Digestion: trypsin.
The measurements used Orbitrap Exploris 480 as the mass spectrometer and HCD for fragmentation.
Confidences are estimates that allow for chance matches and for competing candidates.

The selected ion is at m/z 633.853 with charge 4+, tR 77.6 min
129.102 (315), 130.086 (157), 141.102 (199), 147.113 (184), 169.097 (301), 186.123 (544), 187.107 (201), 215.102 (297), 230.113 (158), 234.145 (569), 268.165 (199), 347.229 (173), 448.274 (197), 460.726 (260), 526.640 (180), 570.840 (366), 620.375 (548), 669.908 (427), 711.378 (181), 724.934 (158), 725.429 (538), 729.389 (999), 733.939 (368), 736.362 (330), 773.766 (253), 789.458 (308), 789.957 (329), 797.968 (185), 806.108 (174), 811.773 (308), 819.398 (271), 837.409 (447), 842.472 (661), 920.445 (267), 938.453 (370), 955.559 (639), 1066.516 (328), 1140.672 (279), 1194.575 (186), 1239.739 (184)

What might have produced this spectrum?
VDTRYTTTQQVVK(+57.02)LIGSHTISK (confidence 90%)

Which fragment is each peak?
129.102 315 y1-H2O
130.086 157 y1-NH3
141.102 199 unassigned
147.113 184 y1
169.097 301 unassigned
186.123 544 unassigned
187.107 201 a2
215.102 297 b2
230.113 158 internal-TQ
234.145 569 y2
268.165 199 unassigned
347.229 173 y3
448.274 197 y4
460.726 260 b8-H2O^2
526.640 180 unassigned
570.840 366 y10^2
620.375 548 y11^2
669.908 427 y12^2
711.378 181 y7-H2O
724.934 158 y13-H2O^2
725.429 538 y13-NH3^2
729.389 999 y7
733.939 368 y13^2
736.362 330 b6
773.766 253 unassigned
789.458 308 y14-NH3^2
789.957 329 y14-NH3^2 iso1
797.968 185 y14^2
806.108 174 unassigned
811.773 308 y21^3
819.398 271 b7-H2O
837.409 447 b7
842.472 661 y8
920.445 267 b8-H2O
938.453 370 b8
955.559 639 y9
1066.516 328 b9
1140.672 279 y10
1194.575 186 b10
1239.739 184 y11